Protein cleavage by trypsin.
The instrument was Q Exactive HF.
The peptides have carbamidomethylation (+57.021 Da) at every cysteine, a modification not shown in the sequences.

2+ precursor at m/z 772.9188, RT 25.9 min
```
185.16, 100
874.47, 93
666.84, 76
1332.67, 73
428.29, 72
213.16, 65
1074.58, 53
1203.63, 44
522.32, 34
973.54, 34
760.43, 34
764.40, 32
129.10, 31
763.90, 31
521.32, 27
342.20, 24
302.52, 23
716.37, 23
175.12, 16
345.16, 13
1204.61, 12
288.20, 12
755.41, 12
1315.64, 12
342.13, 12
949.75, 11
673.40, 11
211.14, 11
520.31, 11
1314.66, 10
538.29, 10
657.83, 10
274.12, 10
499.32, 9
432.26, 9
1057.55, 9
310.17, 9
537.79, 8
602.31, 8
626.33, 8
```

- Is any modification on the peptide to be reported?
  No, nothing to report.

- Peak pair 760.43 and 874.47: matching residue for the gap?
  The peaks are 114.04 apart, matching asparagine (N) with residue mass 114.04.

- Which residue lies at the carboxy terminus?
  The residue is lysine (K).

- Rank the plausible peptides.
  LVEETVNSQLREK
Confidence in the match: firm, 99%

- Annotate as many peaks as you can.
  129.10 → y1-H2O
185.16 → a2
213.16 → b2
342.20 → b3
432.26 → y3
537.79 → y9++
538.29 → y9++ isotope
602.31 → y10++
626.33 → b11-H2O++
657.83 → y11-H2O++
666.84 → y11++
673.40 → y5
716.37 → y12++
760.43 → y6
763.90 → prec-H2O++
764.40 → prec-NH3++
874.47 → y7
973.54 → y8
1057.55 → y9-NH3
1074.58 → y9
1203.63 → y10
1314.66 → y11-H2O
1315.64 → y11-NH3
1332.67 → y11

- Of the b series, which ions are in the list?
  b2 and b3.

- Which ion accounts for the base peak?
  At m/z 185.16: a2, corresponding to the first 2 residues (LV), charge 1+, minus CO.

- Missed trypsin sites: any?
  Count: 1. Location: after R11.

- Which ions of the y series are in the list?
  y3, y5, y6, y7, y8, y9, y10, y11 and y12.